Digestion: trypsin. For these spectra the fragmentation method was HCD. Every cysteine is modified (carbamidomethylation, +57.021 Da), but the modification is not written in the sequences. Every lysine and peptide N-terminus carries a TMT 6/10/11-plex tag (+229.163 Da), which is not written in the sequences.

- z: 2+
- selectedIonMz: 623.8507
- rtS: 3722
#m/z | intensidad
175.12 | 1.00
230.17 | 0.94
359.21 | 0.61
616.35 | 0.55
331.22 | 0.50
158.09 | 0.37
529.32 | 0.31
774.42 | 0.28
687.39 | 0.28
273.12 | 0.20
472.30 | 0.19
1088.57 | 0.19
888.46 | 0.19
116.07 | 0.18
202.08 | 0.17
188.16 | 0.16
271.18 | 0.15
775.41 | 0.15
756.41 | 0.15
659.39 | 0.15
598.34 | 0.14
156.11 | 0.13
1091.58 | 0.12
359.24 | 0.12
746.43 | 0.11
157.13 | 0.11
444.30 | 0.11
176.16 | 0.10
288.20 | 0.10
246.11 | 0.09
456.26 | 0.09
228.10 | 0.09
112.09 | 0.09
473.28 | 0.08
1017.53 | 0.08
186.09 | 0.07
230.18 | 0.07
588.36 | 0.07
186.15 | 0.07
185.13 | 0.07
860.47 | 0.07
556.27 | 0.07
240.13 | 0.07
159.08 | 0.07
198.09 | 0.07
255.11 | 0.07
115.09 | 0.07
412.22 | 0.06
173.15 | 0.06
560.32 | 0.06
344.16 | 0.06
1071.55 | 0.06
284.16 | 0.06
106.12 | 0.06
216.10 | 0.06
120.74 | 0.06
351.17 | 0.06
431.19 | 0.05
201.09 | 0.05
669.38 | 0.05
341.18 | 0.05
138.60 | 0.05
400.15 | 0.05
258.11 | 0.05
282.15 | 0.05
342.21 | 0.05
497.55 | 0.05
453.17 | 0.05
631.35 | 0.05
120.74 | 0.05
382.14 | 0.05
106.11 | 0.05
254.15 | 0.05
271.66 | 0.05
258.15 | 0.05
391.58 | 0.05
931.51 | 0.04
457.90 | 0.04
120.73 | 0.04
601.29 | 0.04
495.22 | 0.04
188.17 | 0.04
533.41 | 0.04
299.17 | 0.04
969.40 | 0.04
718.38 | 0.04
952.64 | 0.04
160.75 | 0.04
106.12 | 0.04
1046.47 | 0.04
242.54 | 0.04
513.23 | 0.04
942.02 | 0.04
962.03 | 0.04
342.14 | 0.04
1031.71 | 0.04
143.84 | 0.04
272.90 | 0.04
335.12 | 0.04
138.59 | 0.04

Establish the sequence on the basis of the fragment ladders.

Neutral mass 1245.687 Da (precursor m/z 623.8507, 2+).

y ladder, read from the C-terminal end, beginning with water plus a proton (19.018):
y1 175.12: +156.10 = R
y2 288.20: +113.08 = L/I
y3 359.24: +71.04 = A
y4 473.28: +114.04 = N
y5 560.32: +87.04 = S
y6 631.35: +71.03 = A
y7 718.38: +87.03 = S
y8 775.41: +57.03 = G
Delta (MH+ - last y): 471.28 = a gap that could be E + L/I, or N + Q, after taking off the terminal +229.16

b ladder, read from the N-terminal end, beginning with a proton (1.007):
b1 359.21: +358.20 = E with the terminal +229.16
b2 472.30: +113.09 = L/I
b3 529.32: +57.02 = G
b4 616.35: +87.03 = S
b5 687.39: +71.04 = A
b6 774.42: +87.03 = S
b7 888.46: +114.04 = N
Mass difference, last b ion to MH+ minus H2O: 340.22 = residues not identified by this step

The assignment is EIGSASNALR, and calculation gives its mass as 1245.688 Da. Caveat: nothing in these steps tells L from I.

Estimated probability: 99%
Fragment annotation: 112.09 (immonium R-NH3); 157.13 (int. AL-CO); 158.09 (y1-NH3); 159.08 (int. SA); 175.12 (y1); 185.13 (int. AL); 186.09 (int. NA); 198.09 (int. GSA-H2O); 202.08 (int. SN); 216.10 (int. GSA); 228.10 (int. SAS-H2O); 230.17 (tag ion); 240.13 (int. IGS-H2O); 246.11 (int. SAS); 255.11 (int. ASN-H2O); 258.15 (int. IGS); 271.18 (y2-NH3); 273.12 (int. ASN); 288.20 (y2); 299.17 (int. NAL); 331.22 (a1); 342.21 (y3-NH3); 344.16 (int. ASNA); 359.21 (b1); 359.24 (y3); 444.30 (a2); 456.26 (y4-NH3); 472.30 (b2); 473.28 (y4); 529.32 (b3); 560.32 (y5); 588.36 (a4); 598.34 (b4-H2O); 616.35 (b4); 631.35 (y6); 659.39 (a5); 669.38 (b5-H2O); 687.39 (b5); 718.38 (y7); 746.43 (a6); 756.41 (b6-H2O); 774.42 (b6); 775.41 (y8); 860.47 (a7); 888.46 (b7)